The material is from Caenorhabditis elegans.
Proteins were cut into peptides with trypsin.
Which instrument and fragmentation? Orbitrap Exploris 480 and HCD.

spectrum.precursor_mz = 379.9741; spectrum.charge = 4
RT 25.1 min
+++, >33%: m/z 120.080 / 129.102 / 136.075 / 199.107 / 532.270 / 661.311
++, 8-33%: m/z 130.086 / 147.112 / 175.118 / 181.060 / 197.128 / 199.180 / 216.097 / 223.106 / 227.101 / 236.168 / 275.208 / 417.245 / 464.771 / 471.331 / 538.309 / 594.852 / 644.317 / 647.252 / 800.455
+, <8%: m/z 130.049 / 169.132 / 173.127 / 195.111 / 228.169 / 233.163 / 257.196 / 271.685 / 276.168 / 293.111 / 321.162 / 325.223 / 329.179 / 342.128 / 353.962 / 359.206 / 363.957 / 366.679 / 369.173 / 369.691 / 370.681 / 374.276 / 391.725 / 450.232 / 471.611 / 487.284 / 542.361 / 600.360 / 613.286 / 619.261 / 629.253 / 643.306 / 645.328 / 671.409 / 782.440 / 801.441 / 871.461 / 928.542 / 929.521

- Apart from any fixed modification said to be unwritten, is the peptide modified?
  No.

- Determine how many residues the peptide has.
  13 amino acid residues.

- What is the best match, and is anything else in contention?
  SQLLFKEEAPVKK [99%]

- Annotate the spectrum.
  120.08 is immonium F, 129.10 is y1-18, 130.09 is y1-17, 147.11 is y1, 216.10 is b2, 236.17 is y4^2+, 257.20 is y2-18, 271.69 is y5^2+, 275.21 is y2, 325.22 is int PVK, 329.18 is b3, 359.21 is y9^3+, 374.28 is y3, 391.73 is y7-18^2+, 464.77 is y8^2+, 471.33 is y4, 538.31 is y9^2+, 542.36 is y5, 594.85 is y10^2+, 671.41 is y6, 782.44 is y7-18, 800.46 is y7, 928.54 is y8

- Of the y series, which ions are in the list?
  y1, y2, y3, y4, y5, y6, y7, y8, y9 and y10.

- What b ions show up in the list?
  b2 and b3.

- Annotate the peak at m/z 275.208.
  Peak m/z 275.208 -> y2: the last 2 residues (KK), charge 1+.